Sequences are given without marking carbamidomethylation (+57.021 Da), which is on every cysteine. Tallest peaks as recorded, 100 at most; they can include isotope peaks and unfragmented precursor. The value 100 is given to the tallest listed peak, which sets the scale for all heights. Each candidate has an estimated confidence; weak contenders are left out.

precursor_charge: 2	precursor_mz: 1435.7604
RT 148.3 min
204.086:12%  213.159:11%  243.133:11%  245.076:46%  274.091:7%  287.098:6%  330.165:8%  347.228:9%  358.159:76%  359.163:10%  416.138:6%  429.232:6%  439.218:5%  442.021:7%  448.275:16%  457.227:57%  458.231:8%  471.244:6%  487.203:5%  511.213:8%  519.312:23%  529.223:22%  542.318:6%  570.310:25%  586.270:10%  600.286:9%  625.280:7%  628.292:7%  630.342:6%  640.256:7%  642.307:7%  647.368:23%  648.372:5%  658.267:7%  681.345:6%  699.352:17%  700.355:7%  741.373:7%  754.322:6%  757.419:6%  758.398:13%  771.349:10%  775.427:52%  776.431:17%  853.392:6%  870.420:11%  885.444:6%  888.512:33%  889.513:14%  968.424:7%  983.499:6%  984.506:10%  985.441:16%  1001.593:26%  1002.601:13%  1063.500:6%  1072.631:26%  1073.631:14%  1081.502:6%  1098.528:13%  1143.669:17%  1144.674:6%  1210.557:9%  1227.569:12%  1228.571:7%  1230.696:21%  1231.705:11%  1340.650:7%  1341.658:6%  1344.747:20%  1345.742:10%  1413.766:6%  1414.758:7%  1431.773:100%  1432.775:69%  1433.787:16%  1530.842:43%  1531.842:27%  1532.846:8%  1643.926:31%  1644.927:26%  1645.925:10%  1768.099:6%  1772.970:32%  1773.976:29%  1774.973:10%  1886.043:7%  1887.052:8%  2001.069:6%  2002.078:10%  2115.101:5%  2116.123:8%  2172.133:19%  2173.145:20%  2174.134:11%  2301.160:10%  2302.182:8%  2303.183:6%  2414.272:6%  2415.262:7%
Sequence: DELVLEGNDIELVSNSAALIQQATTVK [0.99]
Error: +4.9 ppm | Explained intensity: 86% | Backbone bonds with an ion: 23 of 26 | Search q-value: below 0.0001 | Source protein: Large ribosomal subunit protein uL6 (RPL9, A0A671TGX5) | Residues: 157-183 | Protein's organism: Sparus aurata | Neutral mass: 2869.506 Da
Labelled peaks: 213.159 -> int(LV) | 243.133 -> int(EL) | 245.076 -> b2 | 287.098 -> int(GND) | 330.165 -> a3 | 347.228 -> y3 | 358.159 -> b3 | 359.163 -> b3 13C | 416.138 -> int(EGND) | 429.232 -> a4 | 439.218 -> b4-H2O | 448.275 -> y4 | 457.227 -> b4 | 458.231 -> b4 13C | 471.244 -> int(DIEL) | 519.312 -> y5 | 542.318 -> a5 | 570.310 -> b5 | 630.342 -> y6-NH3 | 647.368 -> y6 | 648.372 -> y6 13C | 681.345 -> b6-H2O | 699.352 -> b6 | 700.355 -> b6 13C | 757.419 -> y7-H2O | 758.398 -> y7-NH3 | 775.427 -> y7 | 776.431 -> y7 13C | 853.392 -> b8-NH3 | 870.420 -> b8 | 888.512 -> y8 | 889.513 -> y8 13C | 968.424 -> b9-NH3 | 985.441 -> b9 | 1001.593 -> y9 | 1002.601 -> y9 13C | 1072.631 -> y10 | 1073.631 -> y10 13C | 1081.502 -> b10-NH3 | 1098.528 -> b10 | 1143.669 -> y11 | 1144.674 -> y11 13C | 1227.569 -> b11 | 1228.571 -> b11 13C | 1230.696 -> y12 | 1231.705 -> y12 13C | 1340.650 -> b12 | 1341.658 -> b12 13C | 1344.747 -> y13 | 1345.742 -> y13 13C | 1413.766 -> y14-H2O | 1414.758 -> y14-NH3 | 1431.773 -> y14 | 1432.775 -> y14 13C | 1433.787 -> y14 13C2 | 1530.842 -> y15 | 1531.842 -> y15 13C | 1532.846 -> y15 13C2 | 1643.926 -> y16 | 1644.927 -> y16 13C | 1645.925 -> y16 13C2 | 1772.970 -> y17 | 1773.976 -> y17 13C | 1774.973 -> y17 13C2 | 1886.043 -> y18 | 1887.052 -> y18 13C | 2001.069 -> y19 | 2002.078 -> y19 13C | 2115.101 -> y20 | 2172.133 -> y21 | 2173.145 -> y21 13C | 2174.134 -> y21 13C2 | 2414.272 -> y23 | 2415.262 -> y23 13C

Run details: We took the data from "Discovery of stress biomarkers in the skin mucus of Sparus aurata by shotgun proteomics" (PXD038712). organism=Sparus aurata. Experimental condition: material: skin mucus; treatment: hypoxia. Digested with trypsin. Analysis was carried out on Q Exactive.